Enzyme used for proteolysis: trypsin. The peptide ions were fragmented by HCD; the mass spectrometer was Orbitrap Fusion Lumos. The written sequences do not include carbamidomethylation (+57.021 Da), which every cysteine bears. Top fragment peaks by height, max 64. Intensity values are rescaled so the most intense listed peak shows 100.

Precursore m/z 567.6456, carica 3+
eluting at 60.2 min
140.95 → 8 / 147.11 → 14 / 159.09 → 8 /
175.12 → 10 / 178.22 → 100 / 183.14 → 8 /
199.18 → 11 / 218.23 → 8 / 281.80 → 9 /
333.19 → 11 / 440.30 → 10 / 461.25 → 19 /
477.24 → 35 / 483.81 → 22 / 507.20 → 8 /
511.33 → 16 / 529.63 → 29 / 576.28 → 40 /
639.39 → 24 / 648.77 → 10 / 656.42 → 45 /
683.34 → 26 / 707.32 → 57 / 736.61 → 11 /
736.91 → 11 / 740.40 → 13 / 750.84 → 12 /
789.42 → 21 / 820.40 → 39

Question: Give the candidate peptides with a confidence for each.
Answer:
1) RLGLAQK[GG]LMDQASR	99%

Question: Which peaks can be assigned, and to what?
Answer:
707.32: y(6)
576.28: y(5)
820.40: y(7)
639.39: b(6)
461.25: y(4)
511.33: b(5)
333.19: y(3)
440.30: b(4)
175.12: y(1)

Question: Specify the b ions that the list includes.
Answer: b4, b5 and b6.